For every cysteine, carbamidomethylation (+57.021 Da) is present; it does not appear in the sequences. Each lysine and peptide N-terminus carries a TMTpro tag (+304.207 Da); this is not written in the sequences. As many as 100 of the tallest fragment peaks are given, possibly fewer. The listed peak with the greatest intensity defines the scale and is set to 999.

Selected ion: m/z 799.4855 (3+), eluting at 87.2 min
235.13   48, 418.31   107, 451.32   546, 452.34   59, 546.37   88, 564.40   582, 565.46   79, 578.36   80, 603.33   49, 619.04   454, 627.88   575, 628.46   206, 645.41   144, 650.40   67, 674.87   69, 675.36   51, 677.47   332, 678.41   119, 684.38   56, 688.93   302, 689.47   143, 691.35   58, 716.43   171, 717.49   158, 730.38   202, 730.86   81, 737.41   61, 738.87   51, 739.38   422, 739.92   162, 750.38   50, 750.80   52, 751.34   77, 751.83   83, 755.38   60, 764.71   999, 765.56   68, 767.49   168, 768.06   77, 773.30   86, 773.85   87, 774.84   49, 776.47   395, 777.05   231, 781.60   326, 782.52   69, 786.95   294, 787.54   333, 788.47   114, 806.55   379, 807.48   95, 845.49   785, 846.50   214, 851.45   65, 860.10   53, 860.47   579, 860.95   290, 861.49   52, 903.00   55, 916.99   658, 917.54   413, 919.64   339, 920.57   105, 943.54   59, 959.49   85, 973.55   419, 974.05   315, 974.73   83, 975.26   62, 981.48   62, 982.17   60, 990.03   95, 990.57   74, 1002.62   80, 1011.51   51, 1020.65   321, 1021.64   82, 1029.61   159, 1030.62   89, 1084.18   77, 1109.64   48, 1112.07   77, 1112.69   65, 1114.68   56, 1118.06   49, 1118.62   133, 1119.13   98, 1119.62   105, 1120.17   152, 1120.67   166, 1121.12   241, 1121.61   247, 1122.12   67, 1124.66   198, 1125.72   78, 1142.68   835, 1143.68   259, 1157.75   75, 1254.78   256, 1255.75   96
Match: IQVAEPSLPHTIEILK
Assignment confidence: 0.99
Mods: only the fixed ones | Calculated mass: 2395.4336 Da | Bond coverage: 14 of 15 | Specificity: one end was not made by the enzyme
Annotation:
- 451.32: y(1)
- 564.40: y(2)
- 677.47: y(3)
- 806.55: y(4)
- 919.64: y(5)
- 1020.65: y(6)
- 1157.75: y(7)
- 1254.78: y(8)
- 627.88: y(8)++
- 684.38: y(9)++
- 776.47: y(11)++
- 990.03: y(15)++
- 418.31: b(1)
- 546.37: b(2)
- 645.41: b(3)
- 716.43: b(4)
- 845.49: b(5)
- 1029.61: b(7)
- 1142.68: b(8)
- 688.93: b(10)++
- 739.38: b(11)++
- 860.47: b(13)++
- 916.99: b(14)++
- 973.55: b(15)++
- 1002.62: y(6)-H2O
- 767.49: y(11)-H2O++
- 1011.51: b(7)-H2O
- 1124.66: b(8)-H2O
- 730.38: b(11)-H2O++
- 786.95: b(12)-H2O++
- 851.45: b(13)-H2O++
- 452.34: y(1) isotope
- 565.46: y(2) isotope
- 678.41: y(3) isotope
- 807.48: y(4) isotope
- 846.50: b(5) isotope
- 920.57: y(5) isotope
- 1021.64: y(6) isotope
- 1030.62: b(7) isotope
- 1125.72: b(8)-H2O isotope
- 1143.68: b(8) isotope
- 1255.75: y(8) isotope

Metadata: The sample analysed here came from Streptomyces formicae. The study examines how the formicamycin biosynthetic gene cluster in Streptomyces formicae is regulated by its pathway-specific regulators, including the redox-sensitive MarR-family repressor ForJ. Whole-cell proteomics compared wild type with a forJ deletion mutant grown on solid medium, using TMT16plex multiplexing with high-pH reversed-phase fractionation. The sample: material: whole-cell biomass; medium: SFM agar; time: 5 days growth. For digestion, trypsin was used. Precursors were fragmented using CID; instrument: Orbitrap Eclipse. Fragment m/z values are accurate only to about 0.5.